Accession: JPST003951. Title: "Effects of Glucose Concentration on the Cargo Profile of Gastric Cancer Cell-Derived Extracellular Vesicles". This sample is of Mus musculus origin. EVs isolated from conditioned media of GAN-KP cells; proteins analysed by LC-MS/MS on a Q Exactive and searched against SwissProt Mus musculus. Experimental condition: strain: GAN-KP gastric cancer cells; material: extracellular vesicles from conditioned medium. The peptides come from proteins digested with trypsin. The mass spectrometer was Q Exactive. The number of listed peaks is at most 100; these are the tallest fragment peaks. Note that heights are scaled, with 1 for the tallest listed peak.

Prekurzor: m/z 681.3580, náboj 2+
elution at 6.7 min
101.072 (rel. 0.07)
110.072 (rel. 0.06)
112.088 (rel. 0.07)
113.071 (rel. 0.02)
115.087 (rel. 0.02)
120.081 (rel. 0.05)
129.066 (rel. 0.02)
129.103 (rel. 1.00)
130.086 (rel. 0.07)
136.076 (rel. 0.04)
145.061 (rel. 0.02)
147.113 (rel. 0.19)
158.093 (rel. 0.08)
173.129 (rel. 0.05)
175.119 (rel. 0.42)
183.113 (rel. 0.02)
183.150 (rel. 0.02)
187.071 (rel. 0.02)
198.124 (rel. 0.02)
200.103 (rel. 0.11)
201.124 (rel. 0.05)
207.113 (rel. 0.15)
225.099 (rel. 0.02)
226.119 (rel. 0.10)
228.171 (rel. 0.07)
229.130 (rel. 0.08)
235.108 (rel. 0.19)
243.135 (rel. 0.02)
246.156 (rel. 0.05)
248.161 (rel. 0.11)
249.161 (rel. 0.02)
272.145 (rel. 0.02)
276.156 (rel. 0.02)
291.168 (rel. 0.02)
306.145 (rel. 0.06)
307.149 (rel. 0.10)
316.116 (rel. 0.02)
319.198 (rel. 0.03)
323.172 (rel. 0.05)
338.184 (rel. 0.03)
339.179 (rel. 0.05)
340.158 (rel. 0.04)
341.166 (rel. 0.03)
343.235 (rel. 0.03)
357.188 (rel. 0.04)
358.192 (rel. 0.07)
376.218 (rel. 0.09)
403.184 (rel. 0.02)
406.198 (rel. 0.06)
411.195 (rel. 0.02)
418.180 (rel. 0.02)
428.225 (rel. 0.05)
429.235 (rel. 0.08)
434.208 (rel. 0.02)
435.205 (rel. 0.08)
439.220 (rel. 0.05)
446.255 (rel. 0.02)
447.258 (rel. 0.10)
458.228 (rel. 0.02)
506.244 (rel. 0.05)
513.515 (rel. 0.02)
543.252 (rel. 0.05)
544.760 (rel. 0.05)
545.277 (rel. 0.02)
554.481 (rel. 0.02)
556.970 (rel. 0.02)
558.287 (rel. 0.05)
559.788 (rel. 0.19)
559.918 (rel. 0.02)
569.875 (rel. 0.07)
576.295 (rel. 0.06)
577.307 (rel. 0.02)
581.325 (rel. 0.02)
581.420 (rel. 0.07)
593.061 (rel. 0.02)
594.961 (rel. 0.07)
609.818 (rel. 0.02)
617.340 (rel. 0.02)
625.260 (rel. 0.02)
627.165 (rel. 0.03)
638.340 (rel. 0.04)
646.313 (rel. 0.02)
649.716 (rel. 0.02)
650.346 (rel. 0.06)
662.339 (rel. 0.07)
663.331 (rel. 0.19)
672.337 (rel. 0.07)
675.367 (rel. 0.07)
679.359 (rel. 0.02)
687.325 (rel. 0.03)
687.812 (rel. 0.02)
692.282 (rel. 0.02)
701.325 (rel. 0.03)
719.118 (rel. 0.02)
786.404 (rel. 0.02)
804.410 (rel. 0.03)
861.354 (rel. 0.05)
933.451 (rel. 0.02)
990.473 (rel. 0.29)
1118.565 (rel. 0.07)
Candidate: GSVKGEEVEAGATK
Assignment confidence: fairly high
Lower-ranked matches: none close
Elemental formula: C56H96N16O23; Theoretical neutral mass: 1360.6834 Da; Error: +13.2 ppm; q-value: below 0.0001; Source protein: Inositol 1,4,5-trisphosphate-gated calcium channel ITPR3 (Itpr3, P70227); Residues: 1132-1145; Protein's organism: Mus musculus; Neutral mass: 1360.701 Da; Stretches of unproven order: G1-S2
Marked peaks:
129.103  y(1)-H2O
990.473  y(10)
147.113  y(1)
559.788  y(11)²⁺
248.161  y(2)
200.103  int. AGA
226.119  b(3)-H2O
447.258  y(5)
376.218  y(4)
130.086  y(1)-NH3
675.367  y(7)
1118.565  y(11)
672.337  prec-H2O²⁺
576.295  y(6)
558.287  b(6)
338.184  y(7)²⁺
804.410  y(8)
319.198  y(3)
687.325  b(7)
933.451  y(9)
316.116  int. GEE
786.404  b(8)
145.061  b(2)
458.228  b(9)²⁺
Probable second peptide in the scan: LSSDVC(cam)SAHDGSK [z=2] - b(2) 201.124, y(3) 291.168, b(4) 403.184, y(5) 543.252, y(7) 701.325, y(8) 861.354